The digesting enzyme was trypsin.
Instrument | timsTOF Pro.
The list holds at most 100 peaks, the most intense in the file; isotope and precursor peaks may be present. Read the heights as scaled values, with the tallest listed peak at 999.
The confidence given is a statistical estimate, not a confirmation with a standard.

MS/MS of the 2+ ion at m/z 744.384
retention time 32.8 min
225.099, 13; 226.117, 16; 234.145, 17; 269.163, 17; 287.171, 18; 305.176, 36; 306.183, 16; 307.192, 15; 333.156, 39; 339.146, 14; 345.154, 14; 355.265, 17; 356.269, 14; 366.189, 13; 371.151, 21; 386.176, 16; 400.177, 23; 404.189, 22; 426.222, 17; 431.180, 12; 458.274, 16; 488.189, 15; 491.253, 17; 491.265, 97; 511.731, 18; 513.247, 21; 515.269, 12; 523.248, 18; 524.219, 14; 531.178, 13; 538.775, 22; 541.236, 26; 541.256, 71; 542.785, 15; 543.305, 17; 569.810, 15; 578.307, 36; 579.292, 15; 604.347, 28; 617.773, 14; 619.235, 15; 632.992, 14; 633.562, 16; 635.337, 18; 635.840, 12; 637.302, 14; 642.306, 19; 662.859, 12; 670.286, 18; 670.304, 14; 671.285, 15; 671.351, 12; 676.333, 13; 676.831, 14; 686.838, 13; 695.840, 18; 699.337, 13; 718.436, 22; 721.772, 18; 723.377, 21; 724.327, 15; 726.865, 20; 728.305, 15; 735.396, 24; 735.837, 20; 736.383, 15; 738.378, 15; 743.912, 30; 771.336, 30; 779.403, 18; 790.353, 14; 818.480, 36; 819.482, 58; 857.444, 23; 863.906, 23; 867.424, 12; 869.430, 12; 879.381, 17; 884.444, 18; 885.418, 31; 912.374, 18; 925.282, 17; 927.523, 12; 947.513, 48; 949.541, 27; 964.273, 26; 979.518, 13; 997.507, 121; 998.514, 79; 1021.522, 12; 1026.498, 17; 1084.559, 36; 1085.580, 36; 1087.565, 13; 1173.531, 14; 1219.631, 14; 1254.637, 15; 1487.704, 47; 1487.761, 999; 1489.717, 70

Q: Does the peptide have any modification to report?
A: Modifications to report: none.

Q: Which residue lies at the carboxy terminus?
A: It is lysine (K).

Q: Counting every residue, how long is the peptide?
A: The peptide is 13 residues long.

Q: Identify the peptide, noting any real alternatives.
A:
1) FANAHETLIWASK, secure, 99%

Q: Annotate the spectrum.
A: precursor 1487.761 | b9 997.507 | y4 491.265 | b9 M+1 998.514 | b5 541.256 | y8 947.513 | b3 333.156 | y3 305.176 | y7 818.480 | y9 1084.559 | y10^2+ 578.307 | b7 771.336 | y5 604.347 | precursor-H2O^2+ 735.396 | b4 404.189 | b6 670.286 | y3-H2O 287.171 | b8 884.444 | b5-H2O 523.248 | y11^2+ 635.337 | y2 234.145 | y3 M+1 306.183 | b7^2+ 386.176 | y9^2+ 542.785 | b6 M+1 671.285 | b11 1254.637 | y10-NH3^2+ 569.810 | internal WAS 345.154 | b5-NH3 524.219 | b9-H2O 979.518 | y11^2+ M+1 635.840

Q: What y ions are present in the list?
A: y2, y3, y4, y5, y7, y8, y9, y10 and y11.

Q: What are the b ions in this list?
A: b3, b4, b5, b6, b7, b8, b9 and b11.

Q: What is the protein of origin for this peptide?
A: DNA methyltransferase CcrM (ccrMIM, B8GZ33), residues 130 to 142.